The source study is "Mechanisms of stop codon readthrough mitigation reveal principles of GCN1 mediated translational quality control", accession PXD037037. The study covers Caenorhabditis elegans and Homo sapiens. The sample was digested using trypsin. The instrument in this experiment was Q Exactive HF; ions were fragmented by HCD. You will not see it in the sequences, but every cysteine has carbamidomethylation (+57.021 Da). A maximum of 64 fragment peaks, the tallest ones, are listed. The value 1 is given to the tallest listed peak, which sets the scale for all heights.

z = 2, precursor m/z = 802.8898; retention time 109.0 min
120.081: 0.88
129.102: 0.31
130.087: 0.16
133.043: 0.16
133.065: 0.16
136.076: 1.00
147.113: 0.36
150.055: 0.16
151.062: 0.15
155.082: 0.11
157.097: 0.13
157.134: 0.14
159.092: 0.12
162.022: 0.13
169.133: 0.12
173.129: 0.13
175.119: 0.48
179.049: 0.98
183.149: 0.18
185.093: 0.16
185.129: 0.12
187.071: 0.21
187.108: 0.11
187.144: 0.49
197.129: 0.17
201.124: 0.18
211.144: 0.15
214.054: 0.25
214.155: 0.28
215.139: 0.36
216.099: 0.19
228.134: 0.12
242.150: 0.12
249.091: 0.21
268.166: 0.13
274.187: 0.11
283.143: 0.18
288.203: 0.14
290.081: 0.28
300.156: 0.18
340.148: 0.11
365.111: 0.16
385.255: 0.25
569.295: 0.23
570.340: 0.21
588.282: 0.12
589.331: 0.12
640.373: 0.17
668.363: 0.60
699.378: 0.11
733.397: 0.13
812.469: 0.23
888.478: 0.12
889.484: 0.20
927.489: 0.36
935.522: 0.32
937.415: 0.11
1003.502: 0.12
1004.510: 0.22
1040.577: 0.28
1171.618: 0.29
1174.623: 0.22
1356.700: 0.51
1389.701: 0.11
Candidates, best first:
#1 TM[+15.9949]GGAMLDLEGQPLR, 0.90
Elemental formula: C66H113N19O23S2 | Backbone bonds with an ion: 10 of 14 | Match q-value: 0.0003 | Neutral mass: 1603.765 Da | Order taken from the database: T1-M2, G3-A5, G11-Q12
Interpreted peaks: 175.119 -> y1 | 185.093 -> b2-CH4SO | 249.091 -> b2 | 288.203 -> y2 | 300.156 -> int. LEG | 385.255 -> y3 | 570.340 -> y5 | 699.378 -> y6 | 812.469 -> y7 | 927.489 -> y8 | 1040.577 -> y9 | 1171.618 -> y10 | 1356.700 -> y13